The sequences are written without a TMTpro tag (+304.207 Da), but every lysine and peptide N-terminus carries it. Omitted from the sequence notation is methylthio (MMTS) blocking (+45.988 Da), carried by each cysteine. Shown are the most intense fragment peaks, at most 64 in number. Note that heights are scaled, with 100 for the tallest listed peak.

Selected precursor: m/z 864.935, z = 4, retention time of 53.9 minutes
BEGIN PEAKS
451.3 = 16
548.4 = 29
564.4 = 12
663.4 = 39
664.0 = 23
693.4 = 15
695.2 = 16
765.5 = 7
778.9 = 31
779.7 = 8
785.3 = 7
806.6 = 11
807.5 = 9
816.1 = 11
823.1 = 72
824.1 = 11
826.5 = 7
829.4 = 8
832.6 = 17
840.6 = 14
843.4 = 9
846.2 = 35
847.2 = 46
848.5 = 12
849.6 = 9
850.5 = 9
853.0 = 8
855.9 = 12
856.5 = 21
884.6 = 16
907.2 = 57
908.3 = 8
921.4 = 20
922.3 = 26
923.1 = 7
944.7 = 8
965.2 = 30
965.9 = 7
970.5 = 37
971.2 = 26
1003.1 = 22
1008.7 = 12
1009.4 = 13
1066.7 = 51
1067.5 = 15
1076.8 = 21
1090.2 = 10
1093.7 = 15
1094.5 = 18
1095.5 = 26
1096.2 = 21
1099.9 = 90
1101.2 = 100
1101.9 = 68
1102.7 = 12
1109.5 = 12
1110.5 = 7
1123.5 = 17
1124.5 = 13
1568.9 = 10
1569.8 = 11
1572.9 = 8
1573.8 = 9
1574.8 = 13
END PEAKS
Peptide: QN[Deamidated]GSNDSDRYSDNEEDSKIELK (0.90)
Molecular formula: C125[13C]21H233N33[15N]6O56
Theoretical neutral mass: 3455.7110 Da
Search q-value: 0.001
Marked peaks: 451.3 -> y1, 548.4 -> b2, 564.4 -> y2, 663.4 -> y6 2+, 693.4 -> y3, 765.5 -> b11 2+, 778.9 -> y14 3+, 785.3 -> y8 2+, 806.6 -> y4, 823.1 -> b12 2+, 846.2 -> y16 3+, 884.6 -> b18 3+ or y17 3+, 907.2 -> y10 2+, 921.4 -> b6, 944.7 -> b14 2+, 970.5 -> y20 3+, 1003.1 -> b21 3+ or y21-H2O 3+, 1066.7 -> b16 2+, 1095.5 -> a8, 1101.2 -> b17-H2O 2+, 1123.5 -> b8, 1124.5 -> b8 isotope, 1569.8 -> y8

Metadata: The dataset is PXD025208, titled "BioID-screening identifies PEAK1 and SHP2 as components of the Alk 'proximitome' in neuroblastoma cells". Species: Homo sapiens. Sample details: strain: neuroblastoma cell line expressing inducible ALK-BirA*; material: cells; extract: streptavidin pull-down of biotinylated proteins. The sample was digested using trypsin. Spectra were acquired by CID fragmentation; the instrument was Orbitrap Fusion Lumos. Expect fragment mass errors of up to 0.5 m/z.